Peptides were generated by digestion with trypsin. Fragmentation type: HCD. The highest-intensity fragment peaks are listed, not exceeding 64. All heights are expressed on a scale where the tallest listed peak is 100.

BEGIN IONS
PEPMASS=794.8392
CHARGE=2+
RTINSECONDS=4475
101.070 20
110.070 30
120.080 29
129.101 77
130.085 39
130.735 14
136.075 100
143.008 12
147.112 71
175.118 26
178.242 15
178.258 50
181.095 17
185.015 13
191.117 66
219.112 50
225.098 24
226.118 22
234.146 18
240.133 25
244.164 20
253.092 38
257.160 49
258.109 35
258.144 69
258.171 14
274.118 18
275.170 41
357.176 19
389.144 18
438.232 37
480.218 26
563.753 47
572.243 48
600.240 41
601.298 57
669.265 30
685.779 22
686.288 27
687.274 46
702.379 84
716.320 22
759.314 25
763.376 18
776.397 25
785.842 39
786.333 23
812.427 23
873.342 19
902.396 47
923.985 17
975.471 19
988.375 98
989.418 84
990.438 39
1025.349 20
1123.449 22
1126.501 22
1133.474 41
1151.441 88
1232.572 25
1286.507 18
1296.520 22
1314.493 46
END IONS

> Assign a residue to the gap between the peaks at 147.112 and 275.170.
A gap of 128.058 fits glutamine (Q), residue mass 128.059.

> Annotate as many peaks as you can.
101.070 imm Q
110.070 imm H
120.080 imm F
129.101 y1-H2O
130.085 y1-NH3
136.075 imm Y
147.112 y1
191.117 a2
219.112 b2
225.098 internal-HS
253.092 internal-DH
257.160 y2-H2O
258.144 y2-NH3
274.118 internal-SW
275.170 y2
389.144 internal-SWD
438.232 y3
563.753 y8++
572.243 a5
600.240 b5
601.298 y4
669.265 b6-H2O
685.779 y10++
687.274 b6
716.320 y5
759.314 y11++
785.842 precursor-H2O++
786.333 precursor-NH3++
873.342 b7
902.396 y6
988.375 b8
989.418 y7
1123.449 a9
1126.501 y8
1151.441 b9
1286.507 a10
1314.493 b10

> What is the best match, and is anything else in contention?
AFEDHSWDYYQK
Assignment confidence: 0.99
Lower-ranked matches: none found